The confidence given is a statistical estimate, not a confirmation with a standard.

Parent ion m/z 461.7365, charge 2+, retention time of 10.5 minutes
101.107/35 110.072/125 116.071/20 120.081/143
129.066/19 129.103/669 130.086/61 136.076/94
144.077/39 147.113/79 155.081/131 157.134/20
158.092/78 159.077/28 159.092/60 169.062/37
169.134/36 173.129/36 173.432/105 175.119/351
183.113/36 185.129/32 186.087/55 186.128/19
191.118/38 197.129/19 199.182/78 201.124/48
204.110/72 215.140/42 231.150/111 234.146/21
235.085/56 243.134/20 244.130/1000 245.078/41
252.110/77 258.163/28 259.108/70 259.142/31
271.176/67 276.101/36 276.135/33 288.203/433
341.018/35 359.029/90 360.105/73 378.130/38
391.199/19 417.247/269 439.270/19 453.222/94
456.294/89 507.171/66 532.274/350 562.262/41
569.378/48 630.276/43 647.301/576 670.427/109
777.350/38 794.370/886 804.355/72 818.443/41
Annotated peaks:
175.119 y1 +R
288.203 y2 +I
417.247 y3 +E
532.274 y4 +D
647.301 y5 +D
794.370 y6 +F
391.199 b3 +KFD
158.092 y1-NH3
271.176 y2-NH3
630.276 y5-NH3
777.350 y6-NH3
258.163 b2-H2O
259.142 b2-NH3
101.107 a1
453.222 precursor-NH3^2+
215.140 int EI-CO
243.134 int EI
245.078 int DE
360.105 int DDE
378.130 int FDD
507.171 int FDDE
120.081 F immonium
Ranked matches:
#1 KFDDEIR (very strong, 99%)
Modified residues: none; Mass error: +3.1 ppm; Matched intensity: 49%; Source protein: ATP synthase subunit d, mitochondrial (At3g52300, Q9FT52); Protein's organism: Arabidopsis thaliana; Observed mass: 921.458 Da

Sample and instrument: Source species: Arabidopsis thaliana. Experimental condition: strain: T87 cell line; material: cultured cells; genotype: stably expressing 3xFLAG-10xHis-NRPE1 and GFP; extract: anti-FLAG affinity purified Pol V complex; medium: JPL3 medium. Cleaved with trypsin. Instrument: Q Exactive (fragmentation by HCD).